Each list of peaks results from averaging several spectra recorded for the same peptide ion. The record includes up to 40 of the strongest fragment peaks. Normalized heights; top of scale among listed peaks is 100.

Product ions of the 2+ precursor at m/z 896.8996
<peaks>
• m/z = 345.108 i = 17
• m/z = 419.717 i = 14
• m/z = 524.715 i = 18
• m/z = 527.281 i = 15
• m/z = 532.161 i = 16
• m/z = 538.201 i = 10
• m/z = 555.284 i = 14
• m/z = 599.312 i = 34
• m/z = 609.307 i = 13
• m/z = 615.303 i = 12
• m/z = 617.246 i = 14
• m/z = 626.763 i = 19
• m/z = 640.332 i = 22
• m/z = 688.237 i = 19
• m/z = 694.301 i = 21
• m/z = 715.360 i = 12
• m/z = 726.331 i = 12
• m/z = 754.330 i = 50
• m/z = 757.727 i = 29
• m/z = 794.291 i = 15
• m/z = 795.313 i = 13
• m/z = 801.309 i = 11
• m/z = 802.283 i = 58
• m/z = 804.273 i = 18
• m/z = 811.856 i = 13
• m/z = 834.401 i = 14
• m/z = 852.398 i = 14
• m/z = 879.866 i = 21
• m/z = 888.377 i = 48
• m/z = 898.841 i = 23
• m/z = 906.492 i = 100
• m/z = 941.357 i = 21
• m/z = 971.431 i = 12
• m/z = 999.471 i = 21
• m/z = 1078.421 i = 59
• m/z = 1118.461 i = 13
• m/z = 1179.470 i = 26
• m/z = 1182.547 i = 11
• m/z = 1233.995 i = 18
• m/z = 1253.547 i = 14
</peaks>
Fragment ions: 794.291 [y6]; 941.357 [y7]; 1078.421 [y8]; 1179.470 [y9]; 754.330 [y13²⁺]; 811.856 [y14²⁺]; 715.360 [b8]; 852.398 [b9]; 999.471 [b10]; 617.246 [y5-NH3]; 834.401 [b9-H2O]; 801.309 [b15-NH3²⁺]; 888.377 [precursor-NH3²⁺]
Ranked matches:
1. GLDGSLATHFC[+57.0215]QDESR | highly likely, 90%
Explained intensity: 35%
Stretches of unproven order: G1-L2, G4-A7, C11-R16

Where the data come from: Source species: Zea mays. Fragmentation method: CID.